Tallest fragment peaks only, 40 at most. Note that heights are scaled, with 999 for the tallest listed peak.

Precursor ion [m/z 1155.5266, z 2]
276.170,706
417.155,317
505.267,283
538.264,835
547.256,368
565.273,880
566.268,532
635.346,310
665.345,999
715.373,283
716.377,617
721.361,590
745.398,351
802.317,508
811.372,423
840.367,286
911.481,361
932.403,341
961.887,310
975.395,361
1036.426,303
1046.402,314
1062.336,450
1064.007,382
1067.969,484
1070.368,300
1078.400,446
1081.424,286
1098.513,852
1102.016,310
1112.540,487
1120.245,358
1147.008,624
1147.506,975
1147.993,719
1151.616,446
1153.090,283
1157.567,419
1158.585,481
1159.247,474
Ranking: {"DAHQLVGGC[Carbamidomethyl]YNGQVC[Carbamidomethyl]IFDTR": "90%"}
Chemical formula: C97H148N30O32S2; Theoretical neutral mass: 2309.0317 Da; Error: +3.0 ppm; Intensity explained: 28%; Bonds covered: 5 of 19; Neutral mass: 2309.039 Da; Residues whose order the peaks leave open: D1-L5, V6-G7, G8-V14, C15-I16, F17-D18, T19-R20
Peaks accounted for:
276.170,y2
538.264,y4
547.256,b5-H2O
565.273,b5
721.361,b7
811.372,y6
1147.008,precursor-NH3^2+
1147.506,precursor-NH3^2+ isotope

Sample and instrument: Species sampled: Adineta vaga. Experimental condition: material: whole animal soluble protein extract. Proteins were proteolysed with trypsin. Data acquired on timsTOF Pro.